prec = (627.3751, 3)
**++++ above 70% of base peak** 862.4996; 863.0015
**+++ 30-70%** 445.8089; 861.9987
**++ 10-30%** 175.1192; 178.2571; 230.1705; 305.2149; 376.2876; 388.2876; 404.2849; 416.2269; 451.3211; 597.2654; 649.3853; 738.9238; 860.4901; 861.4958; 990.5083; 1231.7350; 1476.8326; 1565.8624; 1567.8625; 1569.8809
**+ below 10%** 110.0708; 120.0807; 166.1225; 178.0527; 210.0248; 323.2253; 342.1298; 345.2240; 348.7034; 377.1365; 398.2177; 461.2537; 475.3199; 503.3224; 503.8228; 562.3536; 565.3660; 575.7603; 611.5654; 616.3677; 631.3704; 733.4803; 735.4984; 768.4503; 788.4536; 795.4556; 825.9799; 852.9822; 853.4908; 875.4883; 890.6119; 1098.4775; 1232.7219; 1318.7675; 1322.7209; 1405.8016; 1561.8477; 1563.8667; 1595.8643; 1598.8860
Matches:
1) (tmtpro)-VASSPEDLK(tmtpro)LGR, 0.99
Modified residues: a TMTpro tag on the N-terminus and a TMTpro tag on K9; Elemental formula: C70[13C]14H144N18[15N]4O25; Mass error: +0.6 ppm; Cleavages seen: 8 of 11; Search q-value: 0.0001; From protein: Small ribosomal subunit protein mS27 (Mrps27, Q8BK72); Location: 266-277; Neutral mass: 1879.103 Da
Explained peaks:
445.81	y5++
305.21	tag ion
1476.83	y11+
404.28	b1+
175.12	y1+
990.51	b7+
738.92	y11++
649.39	b4+
1231.74	y8+
376.29	a1+
1405.80	y10+
890.61	y5+
875.49	b6+
768.45	b9++
475.32	b2+
562.35	b3+
616.37	y8++
342.13	internal-PED
503.82	y6++ M+1
345.22	y3+
1318.77	y9+
503.32	y6++
631.37	b4-H2O+

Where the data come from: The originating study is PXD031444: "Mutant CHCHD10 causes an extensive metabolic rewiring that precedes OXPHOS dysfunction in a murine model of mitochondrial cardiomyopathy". Material from Mus musculus was analysed. Sample details: material: heart. Peptides were generated by digestion with trypsin. The peptide ions were fragmented by HCD; the mass spectrometer was Orbitrap Fusion Lumos.